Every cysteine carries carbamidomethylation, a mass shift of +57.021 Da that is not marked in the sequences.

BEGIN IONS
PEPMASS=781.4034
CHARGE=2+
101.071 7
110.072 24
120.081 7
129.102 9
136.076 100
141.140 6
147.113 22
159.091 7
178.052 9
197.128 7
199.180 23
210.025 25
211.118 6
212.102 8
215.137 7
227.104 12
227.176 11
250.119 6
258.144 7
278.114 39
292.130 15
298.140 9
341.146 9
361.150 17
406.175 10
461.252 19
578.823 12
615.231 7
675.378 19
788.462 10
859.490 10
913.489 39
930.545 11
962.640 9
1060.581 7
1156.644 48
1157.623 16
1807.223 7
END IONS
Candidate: AGYNPEAAITLWQK
Match confidence: 0.99
Molecular formula: C72H108N18O21
Mass error: -0.9 ppm
Matched intensity: 64%
Bond coverage: 8 of 13
Observed mass: 1560.792 Da
Ions assigned:
101.071 a2
129.102 y1-H2O
136.076 immonium Y
147.113 y1
159.091 immonium W
212.102 NP internal
227.104 PE internal
250.119 YN-CO internal
258.144 y2-NH3
278.114 YN internal
292.130 b3
298.140 PEA internal
341.146 NPE internal
406.175 b4
461.252 y3
578.823 y10++
615.231 b6-NH3
675.378 y5
788.462 y6
859.490 y7
930.545 y8
1156.644 y10

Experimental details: The protein sample was treated with trypsin for digestion. Spectra from Orbitrap Fusion. Where isotope peaks gave a fragment's charge, it was converted to its singly charged m/z.